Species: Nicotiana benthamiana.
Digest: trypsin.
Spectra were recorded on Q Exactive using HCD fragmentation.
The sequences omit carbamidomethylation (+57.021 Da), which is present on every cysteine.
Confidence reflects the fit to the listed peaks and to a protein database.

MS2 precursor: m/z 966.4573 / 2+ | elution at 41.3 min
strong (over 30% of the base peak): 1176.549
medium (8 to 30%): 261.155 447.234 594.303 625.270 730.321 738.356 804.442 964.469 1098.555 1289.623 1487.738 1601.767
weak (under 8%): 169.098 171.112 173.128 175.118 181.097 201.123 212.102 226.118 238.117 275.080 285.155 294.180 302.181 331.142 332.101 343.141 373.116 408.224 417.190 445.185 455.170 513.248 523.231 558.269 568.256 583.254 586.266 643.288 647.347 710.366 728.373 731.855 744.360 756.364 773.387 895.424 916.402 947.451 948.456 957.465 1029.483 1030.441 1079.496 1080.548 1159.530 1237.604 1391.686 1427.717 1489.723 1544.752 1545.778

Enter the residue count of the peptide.
Peptide length = 17 residues.

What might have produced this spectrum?
GLCGGPTLPDCPLFWNK
Estimated confidence: 99%

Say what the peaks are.
261.155 y2, 447.234 y3, 594.303 y4, 804.442 y6, 964.469 y7, 1079.496 y8, 1176.549 y9, 1289.623 y10, 1487.738 y12, 1544.752 y13, 1601.767 y14, 171.112 b2, 331.142 b3, 445.185 b5, 643.288 b7, 756.364 b8, 947.451 y7-NH3, 1159.530 y9-NH3, 625.270 b7-H2O, 738.356 b8-H2O, 417.190 a5, 728.373 a8, 212.102 internal GGP, 275.080 internal CGG, 373.116 internal PDC, 583.254 internal PDCPL, 730.321 internal PDCPLF

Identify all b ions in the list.
b2, b3, b5, b7 and b8.

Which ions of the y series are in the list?
y2, y3, y4, y6, y7, y8, y9, y10, y12, y13 and y14.

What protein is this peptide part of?
Leucine-rich repeat receptor-like serine/threonine-protein kinase At2g14440 (LOC104244132, A0A1U7YEU4, Nicotiana sylvestris), residues 532 to 548; it is shared, with other genes numbering 1.

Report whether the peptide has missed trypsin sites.
None.